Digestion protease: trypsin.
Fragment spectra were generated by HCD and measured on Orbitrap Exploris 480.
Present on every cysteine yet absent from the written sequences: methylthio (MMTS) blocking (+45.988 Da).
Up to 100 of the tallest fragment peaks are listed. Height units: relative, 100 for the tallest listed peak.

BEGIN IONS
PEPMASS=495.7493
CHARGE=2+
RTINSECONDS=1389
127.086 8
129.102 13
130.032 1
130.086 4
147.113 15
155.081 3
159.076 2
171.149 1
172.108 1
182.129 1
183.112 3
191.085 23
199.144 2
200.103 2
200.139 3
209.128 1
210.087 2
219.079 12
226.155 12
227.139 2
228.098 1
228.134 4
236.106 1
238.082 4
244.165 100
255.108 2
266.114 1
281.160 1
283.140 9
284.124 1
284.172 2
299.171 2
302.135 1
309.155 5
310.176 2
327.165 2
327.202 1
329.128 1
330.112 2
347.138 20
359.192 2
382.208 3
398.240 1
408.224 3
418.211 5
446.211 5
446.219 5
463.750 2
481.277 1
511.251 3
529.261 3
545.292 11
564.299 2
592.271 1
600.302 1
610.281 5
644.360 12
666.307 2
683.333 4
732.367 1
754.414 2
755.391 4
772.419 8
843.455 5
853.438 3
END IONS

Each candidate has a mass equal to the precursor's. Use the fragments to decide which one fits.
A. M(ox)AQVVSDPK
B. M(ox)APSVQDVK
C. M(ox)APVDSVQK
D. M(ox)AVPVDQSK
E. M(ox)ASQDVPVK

Option A, M(ox)AQVVSDPK.

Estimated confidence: 0.99
Marked peaks: 129.102 (y1-18), 130.086 (y1-17), 147.113 (y1), 155.081 (b2-64), 171.149 (int(VV-28)), 172.108 (int(AQ-28)), 191.085 (a2), 199.144 (int(VV)), 200.103 (int(AQ)), 200.139 (int(QV-28)), 219.079 (b2), 226.155 (y2-18), 227.139 (y2-17), 228.134 (int(QV)), 244.165 (y2), 283.140 (b3-64), 284.124 (int(VSD-18)), 299.171 (int(AQV)), 302.135 (int(VSD)), 327.202 (int(QVV)), 329.128 (b3-18), 330.112 (b3-17), 347.138 (b3), 359.192 (y3), 382.208 (b4-64), 398.240 (int(AQVV)), 418.211 (a4), 446.211 (b4), 446.219 (y4), 463.750 (parent-64^2), 481.277 (b5-64), 545.292 (y5), 644.360 (y6), 683.333 (b7-64), 754.414 (y7-18), 755.391 (y7-17), 772.419 (y7), 843.455 (y8)